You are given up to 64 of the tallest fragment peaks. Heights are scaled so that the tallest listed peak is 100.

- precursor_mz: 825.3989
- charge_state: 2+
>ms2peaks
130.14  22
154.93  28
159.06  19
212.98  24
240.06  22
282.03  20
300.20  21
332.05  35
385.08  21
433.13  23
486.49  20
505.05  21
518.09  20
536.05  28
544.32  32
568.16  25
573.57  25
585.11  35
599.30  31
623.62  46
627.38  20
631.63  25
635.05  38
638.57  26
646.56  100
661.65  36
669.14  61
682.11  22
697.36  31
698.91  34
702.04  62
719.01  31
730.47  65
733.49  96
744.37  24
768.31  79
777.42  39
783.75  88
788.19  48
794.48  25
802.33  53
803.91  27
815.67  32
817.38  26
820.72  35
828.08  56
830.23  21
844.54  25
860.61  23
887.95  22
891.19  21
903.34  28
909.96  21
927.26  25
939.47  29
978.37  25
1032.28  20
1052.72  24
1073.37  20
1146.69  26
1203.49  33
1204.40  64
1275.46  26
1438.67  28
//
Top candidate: DPSFTANDREAWLK
Probability: 98%
Close rivals: none found
PTMs: none; Calculated monoisotopic mass: 1648.7845 Da; Error: -0.8 ppm; Cleavages seen: 6 of 13; Protein: Uncharacterized protein (Tery_1810, Q114K7); Position in protein: 145-158; Order not shown by the fragments: T5-D8, R9-A11, W12-K14
Peak identities: {"802.33": "y6+", "1203.49": "y10+", "768.31": "y13++ +PSF", "212.98": "b2+ +DP", "300.20": "b3+ +S", "1204.40": "b11+", "282.03": "b3-H2O+", "830.23": "b8-H2O+", "159.06": "immonium W"}

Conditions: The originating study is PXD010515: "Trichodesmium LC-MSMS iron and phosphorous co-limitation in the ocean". Sampled organism(s): Trichodesmium erythraeum IMS101. Conditions of this sample: strain: IMS101. Digestion protease: trypsin. The instrument in this experiment was Orbitrap Fusion. Fragment m/z values are accurate only to about 0.5.